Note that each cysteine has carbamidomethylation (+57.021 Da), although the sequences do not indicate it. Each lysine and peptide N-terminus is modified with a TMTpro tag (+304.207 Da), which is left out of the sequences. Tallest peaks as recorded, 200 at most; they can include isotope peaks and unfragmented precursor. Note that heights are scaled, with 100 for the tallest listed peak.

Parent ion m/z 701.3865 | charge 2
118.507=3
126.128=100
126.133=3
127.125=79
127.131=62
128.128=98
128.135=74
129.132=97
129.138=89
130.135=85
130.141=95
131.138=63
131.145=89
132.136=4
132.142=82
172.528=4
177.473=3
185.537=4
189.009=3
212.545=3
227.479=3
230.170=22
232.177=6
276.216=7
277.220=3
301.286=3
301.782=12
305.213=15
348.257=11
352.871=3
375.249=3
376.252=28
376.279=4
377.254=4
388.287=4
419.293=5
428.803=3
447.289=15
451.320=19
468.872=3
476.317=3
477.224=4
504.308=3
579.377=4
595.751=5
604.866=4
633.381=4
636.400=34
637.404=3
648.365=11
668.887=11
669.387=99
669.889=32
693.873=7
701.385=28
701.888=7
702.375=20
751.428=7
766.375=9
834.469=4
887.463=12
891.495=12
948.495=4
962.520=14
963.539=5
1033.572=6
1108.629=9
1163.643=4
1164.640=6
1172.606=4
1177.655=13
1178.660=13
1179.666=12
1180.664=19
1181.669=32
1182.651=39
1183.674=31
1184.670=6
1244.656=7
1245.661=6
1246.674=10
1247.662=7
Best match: AAGM(+15.99)DGQK
Confidence in the match: very high
Competing matches: none in contention
PTMs: oxidation on M4
Molecular formula: C46[13C]14H102N12[15N]4O19S
Cleavages seen: 7 of 7
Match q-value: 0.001
Order not shown by the fragments: none
Assigned peaks:
126.128 → tag reporter
126.133 → tag reporter
127.125 → tag reporter
127.131 → tag reporter
128.128 → tag reporter
128.135 → tag reporter
129.132 → tag reporter
129.138 → tag reporter
130.135 → tag reporter
130.141 → tag reporter
131.138 → tag reporter
131.145 → tag reporter
132.136 → tag reporter
132.142 → tag reporter
305.213 → whole tag
348.257 → a1
376.252 → b1
377.254 → b1 M+1
419.293 → a2
447.289 → b2
451.320 → y1
476.317 → a3
504.308 → b3
579.377 → y2
636.400 → y3
637.404 → y3 M+1
669.387 → precursor-CH4SO++
669.889 → precursor-CH4SO++ M+1
701.385 → precursor++
701.888 → precursor++ M+1
702.375 → b5-CH4SO
751.428 → y4
766.375 → b5
834.469 → y5-CH4SO
962.520 → y7-CH4SO

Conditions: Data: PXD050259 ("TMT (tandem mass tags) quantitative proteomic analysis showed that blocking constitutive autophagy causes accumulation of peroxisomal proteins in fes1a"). Taxonomy: Arabidopsis thaliana. Conditions of this sample: material: seedlings; medium: MS solid medium. Digestion enzyme: trypsin. Acquisition details: instrument Q Exactive HF, fragmentation HCD.